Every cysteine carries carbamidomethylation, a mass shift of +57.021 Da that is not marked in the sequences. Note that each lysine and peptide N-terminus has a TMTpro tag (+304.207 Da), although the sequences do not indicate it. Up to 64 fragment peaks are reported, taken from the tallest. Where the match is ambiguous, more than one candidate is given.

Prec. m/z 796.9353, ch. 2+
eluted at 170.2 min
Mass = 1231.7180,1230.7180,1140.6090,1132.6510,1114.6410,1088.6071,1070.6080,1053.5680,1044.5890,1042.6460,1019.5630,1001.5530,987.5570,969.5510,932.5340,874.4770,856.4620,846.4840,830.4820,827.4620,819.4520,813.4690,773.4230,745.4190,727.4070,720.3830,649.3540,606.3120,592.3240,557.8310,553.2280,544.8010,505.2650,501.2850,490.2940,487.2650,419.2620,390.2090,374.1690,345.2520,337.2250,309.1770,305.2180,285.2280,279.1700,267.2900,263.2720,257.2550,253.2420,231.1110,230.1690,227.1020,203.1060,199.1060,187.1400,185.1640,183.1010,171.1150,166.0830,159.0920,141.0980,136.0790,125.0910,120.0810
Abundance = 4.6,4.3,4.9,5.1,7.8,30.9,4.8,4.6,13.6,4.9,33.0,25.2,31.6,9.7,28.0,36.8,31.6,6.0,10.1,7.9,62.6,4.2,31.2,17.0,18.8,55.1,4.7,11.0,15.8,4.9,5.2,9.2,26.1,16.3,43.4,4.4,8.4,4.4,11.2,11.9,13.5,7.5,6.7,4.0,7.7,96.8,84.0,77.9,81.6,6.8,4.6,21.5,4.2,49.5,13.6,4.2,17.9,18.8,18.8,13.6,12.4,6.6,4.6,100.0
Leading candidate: NAPWTLTPEFL
ID confidence: 99%
Precursor mass error: -0.7 ppm
Bonds covered: 6 of 10
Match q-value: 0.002
Precursor neutral mass: 1591.856 Da
Termini: one end was not made by the enzyme
Ions assigned: 120.0810 = immonium F, 159.0920 = immonium W, 279.1700 = y2, 374.1690 = internal-PEF, 490.2940 = b2, 505.2650 = y4, 606.3120 = y5, 773.4230 = b4, 846.4840 = a5, 856.4620 = b5-18, 874.4770 = b5, 969.5510 = b6-18, 987.5570 = b6, 1088.6071 = b7

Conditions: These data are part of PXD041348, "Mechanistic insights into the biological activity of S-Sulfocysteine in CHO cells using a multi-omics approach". Sample source (organism): Cricetulus griseus. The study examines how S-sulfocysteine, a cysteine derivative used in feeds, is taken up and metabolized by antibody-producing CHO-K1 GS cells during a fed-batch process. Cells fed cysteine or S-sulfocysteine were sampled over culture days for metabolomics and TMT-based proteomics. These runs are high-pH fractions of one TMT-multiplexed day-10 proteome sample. The sample: run type: fraction series; strain: CHO-K1 GS; material: cells; extract: tryptic peptides, high pH reversed-phase fraction; fraction: fraction 3. The protease here was trypsin. Tandem mass spectra were obtained on timsTOF Pro.